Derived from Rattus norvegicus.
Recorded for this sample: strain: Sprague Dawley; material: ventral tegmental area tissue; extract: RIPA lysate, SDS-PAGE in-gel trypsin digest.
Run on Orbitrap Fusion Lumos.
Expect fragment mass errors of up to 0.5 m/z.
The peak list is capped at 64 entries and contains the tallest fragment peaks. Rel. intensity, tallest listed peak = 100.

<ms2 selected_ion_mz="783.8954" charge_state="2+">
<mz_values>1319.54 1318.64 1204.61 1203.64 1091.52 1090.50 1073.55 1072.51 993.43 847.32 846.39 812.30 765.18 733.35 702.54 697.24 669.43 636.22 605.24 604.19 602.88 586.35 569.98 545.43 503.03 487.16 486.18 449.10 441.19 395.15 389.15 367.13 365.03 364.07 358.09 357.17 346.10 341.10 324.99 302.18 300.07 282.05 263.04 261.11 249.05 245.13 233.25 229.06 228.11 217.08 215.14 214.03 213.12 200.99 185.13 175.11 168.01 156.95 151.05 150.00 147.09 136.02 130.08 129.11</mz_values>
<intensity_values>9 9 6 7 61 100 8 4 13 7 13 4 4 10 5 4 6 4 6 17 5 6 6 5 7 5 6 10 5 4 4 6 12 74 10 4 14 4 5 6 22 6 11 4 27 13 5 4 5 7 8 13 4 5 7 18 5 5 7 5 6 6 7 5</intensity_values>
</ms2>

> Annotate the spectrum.
175.11 → y1
389.15 → y3
604.19 → y5
733.35 → y6
367.13 → y6++
846.39 → y7
993.43 → y8
1090.50 → y9
1203.64 → y10
1318.64 → y11
249.05 → b2
364.07 → b3
156.95 → y1-H2O
486.18 → y4-NH3
586.35 → y5-H2O
358.09 → y6-H2O++
1072.51 → y9-H2O
1073.55 → y9-NH3
346.10 → b3-H2O
449.10 → a4
365.03 → b3 iso1
605.24 → y5 iso1
847.32 → y7 iso1
1091.52 → y9 iso1
1204.61 → y10 iso1
1319.54 → y11 iso1

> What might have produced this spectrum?
TM(+15.99)DLPFLETNTLR
Chance of being right: 99%

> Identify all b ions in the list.
b2 and b3.

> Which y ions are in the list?
y1, y3, y5, y6, y7, y8, y9, y10 and y11.

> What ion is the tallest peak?
m/z 1090.50, ion y9, the last 9 residues (PFLETNTLR), charge 1+.